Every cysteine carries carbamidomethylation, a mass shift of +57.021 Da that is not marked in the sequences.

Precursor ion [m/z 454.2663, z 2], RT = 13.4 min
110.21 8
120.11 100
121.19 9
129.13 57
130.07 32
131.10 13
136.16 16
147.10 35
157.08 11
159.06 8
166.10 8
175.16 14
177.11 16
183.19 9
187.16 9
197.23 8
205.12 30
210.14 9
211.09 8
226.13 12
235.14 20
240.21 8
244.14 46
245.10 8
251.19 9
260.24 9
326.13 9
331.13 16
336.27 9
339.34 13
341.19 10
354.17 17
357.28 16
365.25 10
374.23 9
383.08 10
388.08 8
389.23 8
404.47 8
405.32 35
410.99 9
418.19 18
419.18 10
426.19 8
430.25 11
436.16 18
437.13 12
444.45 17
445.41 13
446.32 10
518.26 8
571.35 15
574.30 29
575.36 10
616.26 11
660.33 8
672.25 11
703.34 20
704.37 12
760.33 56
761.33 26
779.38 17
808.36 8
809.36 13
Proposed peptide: KYNELLK - moderate, 80%
Ions assigned: {"147.10": "y1", "260.24": "y2", "616.26": "y5", "779.38": "y6", "129.13": "y1-H2O", "388.08": "b3-H2O", "389.23": "b3-NH3", "518.26": "b4-NH3", "136.16": "Y immonium"}

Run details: Organism of origin: Homo sapiens. Sample details: material: cerebrospinal fluid. Protein cleavage by trypsin. Instrument of acquisition: Orbitrap Fusion Lumos. The fragment scans are low resolution (about ±0.5 m/z).